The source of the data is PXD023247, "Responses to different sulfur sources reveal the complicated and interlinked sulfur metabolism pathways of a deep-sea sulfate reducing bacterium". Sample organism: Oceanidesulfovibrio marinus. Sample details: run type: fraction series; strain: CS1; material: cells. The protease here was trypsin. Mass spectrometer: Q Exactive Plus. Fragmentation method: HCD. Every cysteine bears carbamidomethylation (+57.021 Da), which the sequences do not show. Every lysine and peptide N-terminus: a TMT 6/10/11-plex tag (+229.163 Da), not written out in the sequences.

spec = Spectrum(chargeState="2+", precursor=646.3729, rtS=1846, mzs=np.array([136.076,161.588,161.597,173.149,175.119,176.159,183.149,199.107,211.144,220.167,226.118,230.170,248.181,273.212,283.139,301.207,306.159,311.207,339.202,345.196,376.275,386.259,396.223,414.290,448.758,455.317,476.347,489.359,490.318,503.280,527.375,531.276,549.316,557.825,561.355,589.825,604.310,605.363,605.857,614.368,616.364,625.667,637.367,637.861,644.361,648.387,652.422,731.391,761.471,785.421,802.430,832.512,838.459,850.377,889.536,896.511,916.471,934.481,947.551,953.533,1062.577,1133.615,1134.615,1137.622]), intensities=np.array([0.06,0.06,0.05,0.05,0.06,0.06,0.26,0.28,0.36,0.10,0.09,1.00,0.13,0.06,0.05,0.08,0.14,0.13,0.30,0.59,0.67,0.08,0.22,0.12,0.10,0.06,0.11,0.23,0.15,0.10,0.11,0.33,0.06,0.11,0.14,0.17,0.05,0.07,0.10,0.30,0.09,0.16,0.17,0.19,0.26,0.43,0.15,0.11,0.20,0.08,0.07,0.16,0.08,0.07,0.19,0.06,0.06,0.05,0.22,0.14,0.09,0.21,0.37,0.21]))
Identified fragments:
376.28,y1 +K
490.32,y2 +N
561.36,y3 +A
648.39,y4 +S
761.47,y5 +I
947.55,y6 +W
345.20,b1 +D
531.28,b2 +W
644.36,b3 +I
731.39,b4 +S
802.43,b5 +A
916.47,b6 +N
503.28,a2
616.36,a3
637.37,p-H2O(2+)
637.86,p-NH3(2+)
230.17,cleaved tag
Peptide call: DWISANK (almost certain)
Mods: only the fixed ones
Chemical formula: C53[13C]8H96N12[15N]2O16
Calculated mass: 1290.7338 Da
Error: -2.0 ppm
Matched intensity: 43%
Backbone bonds with an ion: 6 of 6
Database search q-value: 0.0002
Precursor neutral mass: 1290.731 Da